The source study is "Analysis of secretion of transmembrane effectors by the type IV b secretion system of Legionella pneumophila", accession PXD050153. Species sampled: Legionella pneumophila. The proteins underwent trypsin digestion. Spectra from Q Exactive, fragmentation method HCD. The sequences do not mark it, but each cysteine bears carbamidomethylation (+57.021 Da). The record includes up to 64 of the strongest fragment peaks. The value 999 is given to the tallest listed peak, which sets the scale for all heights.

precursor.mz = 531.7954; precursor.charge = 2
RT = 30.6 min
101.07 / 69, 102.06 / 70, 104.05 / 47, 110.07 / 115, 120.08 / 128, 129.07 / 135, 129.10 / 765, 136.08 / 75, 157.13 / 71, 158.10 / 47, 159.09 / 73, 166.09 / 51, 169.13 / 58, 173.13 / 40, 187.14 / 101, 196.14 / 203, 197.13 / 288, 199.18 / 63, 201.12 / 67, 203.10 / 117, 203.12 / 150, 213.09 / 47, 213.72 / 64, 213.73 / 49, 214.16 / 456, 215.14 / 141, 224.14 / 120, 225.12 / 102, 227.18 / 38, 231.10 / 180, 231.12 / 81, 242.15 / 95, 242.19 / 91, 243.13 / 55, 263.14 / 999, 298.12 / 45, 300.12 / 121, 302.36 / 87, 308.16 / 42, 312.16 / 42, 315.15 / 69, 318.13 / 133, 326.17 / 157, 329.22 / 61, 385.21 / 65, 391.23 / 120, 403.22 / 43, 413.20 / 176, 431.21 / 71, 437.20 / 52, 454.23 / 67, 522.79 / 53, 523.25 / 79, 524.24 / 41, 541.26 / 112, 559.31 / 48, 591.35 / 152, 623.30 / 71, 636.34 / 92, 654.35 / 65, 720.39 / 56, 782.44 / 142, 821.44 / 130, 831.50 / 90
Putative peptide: QITESLKPF
Probability: 99%
Alternative assignments: none close
Calculated monoisotopic mass: 1061.5757 Da | Mass error: +0.5 ppm | Share of listed intensity explained: 46% | Bonds covered: 6 of 8 | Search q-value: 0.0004 | Peptide ends: one end was not made by the enzyme | Order not shown by the fragments: Q1-I2, S5-L6
Peak assignments: y2 (263.14); a2 (214.16); b3-NH3 (326.17); y5 (591.35); b7-H2O (782.44); int(TES) (318.13); y7 (821.44); imm(F) (120.08); int(TES-H2O) (300.12); b2-H2O (224.14); y3 (391.23); b5-H2O (541.26); b2-NH3 (225.12); b2 (242.15); int(ITES) (431.21); imm(E) (102.06); a1 (101.07); b4-H2O (454.23); b6-H2O (654.35); int(SLK) (329.22); y6 (720.39); p-H2O 2+ (522.79); y1 (166.09)